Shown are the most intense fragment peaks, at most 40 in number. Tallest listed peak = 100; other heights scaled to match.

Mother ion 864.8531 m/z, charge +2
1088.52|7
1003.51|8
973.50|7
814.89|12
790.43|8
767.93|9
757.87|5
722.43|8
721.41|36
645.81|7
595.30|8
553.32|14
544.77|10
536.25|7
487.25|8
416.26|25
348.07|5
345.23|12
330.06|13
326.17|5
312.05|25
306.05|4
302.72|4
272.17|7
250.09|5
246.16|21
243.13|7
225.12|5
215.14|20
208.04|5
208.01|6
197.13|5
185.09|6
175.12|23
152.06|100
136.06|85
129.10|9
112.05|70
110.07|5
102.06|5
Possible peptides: {"ELTTDS(+79.97)NS(+79.97)PAHAVAR": "75%", "ELTT(+79.97)DSNS(+79.97)PAHAVAR": "10%", "ELT(+79.97)TDSNS(+79.97)PAHAVAR": "10%"}
The doubt is over which residue is modified.
Fragment assignments for the first candidate:
- 721.41: y7
- 416.26: y4
- 175.12: y1
- 246.16: y2
- 215.14: a2
- 553.32: y5
- 345.23: y3
- 790.43: y8-H3PO4
- 722.43: y7 M+1
- 243.13: b2
- 225.12: b2-H2O
- 326.17: b3-H2O
- 110.07: immonium H
- 102.06: a1

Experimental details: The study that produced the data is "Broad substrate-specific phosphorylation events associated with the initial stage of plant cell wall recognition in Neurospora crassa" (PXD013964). In terms of species, the sample is from Neurospora crassa. Conditions of this sample: strain: FGSC 2489; genotype: wild type; medium: Vogel's salts, pre-grown on 2% sucrose; treatment: D-xylose; dose: 2 mM; time: 2 minute; extract: IMAC phosphopeptide enrichment. MS used: Q Exactive.